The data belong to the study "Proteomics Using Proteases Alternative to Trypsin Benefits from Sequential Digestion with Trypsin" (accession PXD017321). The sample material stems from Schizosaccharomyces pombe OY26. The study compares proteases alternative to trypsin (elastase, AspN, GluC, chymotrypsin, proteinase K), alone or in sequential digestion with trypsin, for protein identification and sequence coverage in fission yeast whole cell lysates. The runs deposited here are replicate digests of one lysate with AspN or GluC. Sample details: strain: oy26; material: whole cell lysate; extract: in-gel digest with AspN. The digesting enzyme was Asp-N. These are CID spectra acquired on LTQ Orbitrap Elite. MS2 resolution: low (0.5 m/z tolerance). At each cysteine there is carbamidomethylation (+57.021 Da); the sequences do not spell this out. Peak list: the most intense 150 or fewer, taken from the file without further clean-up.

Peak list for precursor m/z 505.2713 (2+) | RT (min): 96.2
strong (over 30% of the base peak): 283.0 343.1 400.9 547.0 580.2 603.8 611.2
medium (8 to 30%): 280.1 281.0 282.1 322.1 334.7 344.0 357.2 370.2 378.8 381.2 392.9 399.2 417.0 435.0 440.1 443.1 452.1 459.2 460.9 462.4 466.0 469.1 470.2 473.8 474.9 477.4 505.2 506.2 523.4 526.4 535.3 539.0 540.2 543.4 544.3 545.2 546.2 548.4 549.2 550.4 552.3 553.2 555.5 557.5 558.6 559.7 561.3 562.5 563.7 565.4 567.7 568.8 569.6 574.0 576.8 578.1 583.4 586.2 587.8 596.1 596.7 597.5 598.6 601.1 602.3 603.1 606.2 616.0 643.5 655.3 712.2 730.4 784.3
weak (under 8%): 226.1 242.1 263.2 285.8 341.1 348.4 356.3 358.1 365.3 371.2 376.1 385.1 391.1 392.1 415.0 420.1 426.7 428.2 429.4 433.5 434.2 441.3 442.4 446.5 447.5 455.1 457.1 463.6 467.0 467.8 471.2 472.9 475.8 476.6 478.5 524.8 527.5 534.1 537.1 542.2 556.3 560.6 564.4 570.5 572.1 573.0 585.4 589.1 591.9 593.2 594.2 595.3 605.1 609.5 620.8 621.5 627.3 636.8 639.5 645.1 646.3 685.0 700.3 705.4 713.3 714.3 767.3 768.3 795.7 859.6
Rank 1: unknown
Observed mass: 1008.528 Da